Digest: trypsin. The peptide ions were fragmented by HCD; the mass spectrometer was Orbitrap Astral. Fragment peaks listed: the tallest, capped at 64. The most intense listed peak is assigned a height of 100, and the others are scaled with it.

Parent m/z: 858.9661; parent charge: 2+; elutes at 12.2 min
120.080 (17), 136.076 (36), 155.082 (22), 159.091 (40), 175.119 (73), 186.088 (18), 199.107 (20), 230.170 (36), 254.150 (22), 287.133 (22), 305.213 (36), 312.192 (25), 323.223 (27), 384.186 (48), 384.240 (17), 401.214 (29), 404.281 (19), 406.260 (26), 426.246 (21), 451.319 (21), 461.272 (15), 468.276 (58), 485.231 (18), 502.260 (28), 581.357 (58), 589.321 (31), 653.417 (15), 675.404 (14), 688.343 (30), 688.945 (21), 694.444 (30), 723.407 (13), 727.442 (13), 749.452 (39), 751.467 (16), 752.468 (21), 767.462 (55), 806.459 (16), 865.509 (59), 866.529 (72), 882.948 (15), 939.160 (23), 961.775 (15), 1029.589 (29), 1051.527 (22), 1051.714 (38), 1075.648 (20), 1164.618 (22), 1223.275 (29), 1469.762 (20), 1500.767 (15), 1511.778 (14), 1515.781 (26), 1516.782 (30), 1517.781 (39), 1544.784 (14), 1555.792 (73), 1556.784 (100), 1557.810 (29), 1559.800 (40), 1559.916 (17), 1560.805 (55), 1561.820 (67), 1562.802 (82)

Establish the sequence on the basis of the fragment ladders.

The precursor appears at m/z 858.9661 with charge 2+; its neutral mass is 1715.918 Da.

y ions read from the C-terminal end; the starting point is water plus a proton (19.018):
y1 175.119: +156.101 = R
y3 401.214: +226.095 = a gap that could be E + P
y4 502.260: +101.046 = T
y5 688.343: +186.083 = W
y(n) 1051.527: +363.184 = an unassigned stretch
y(n) 1164.618: +113.091 = L/I
End of the y ladder to MH+: 552.31 = a gap that could be F + T, or M(+15.99) + T, after taking off the terminal +304.21

b ions: N-terminus first, starting mass one proton (1.007):
b1 406.260: +405.253 = T with the terminal +304.21
b(n) 767.462: +361.202 = an unassigned stretch
b(n) 866.529: +99.067 = V
b(n) 1029.589: +163.060 = Y

From b 406.260, y 1164.618 and the neutral mass: 147.05 = F
From b 767.462, y 1051.527 and the neutral mass: 101.06 = T

Combined: (tmtpro)-TFLTVYWT<gap 226.095>R. These steps give only the mass of each gap. I and L are not distinguished.

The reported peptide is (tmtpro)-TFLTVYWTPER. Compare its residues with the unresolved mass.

226.095 Da is PE, whose residues add up to 226.095.
Whole peptide: calculated 1715.921 Da, measured 1715.918.

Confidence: almost certain
Explained peaks: immonium F = 120.080, immonium Y = 136.076, immonium W = 159.091, y1 = 175.119, y2-NH3 = 287.133, tag ion = 305.213, y3-NH3 = 384.186, y3 = 401.214, b1 = 406.260, FLTV internal = 461.272, y4-NH3 = 485.231, y4 = 502.260, y5 = 688.343, b4-H2O = 749.452, b4 = 767.462, b5 = 866.529, b6 = 1029.589, y8 = 1051.527, y9 = 1164.618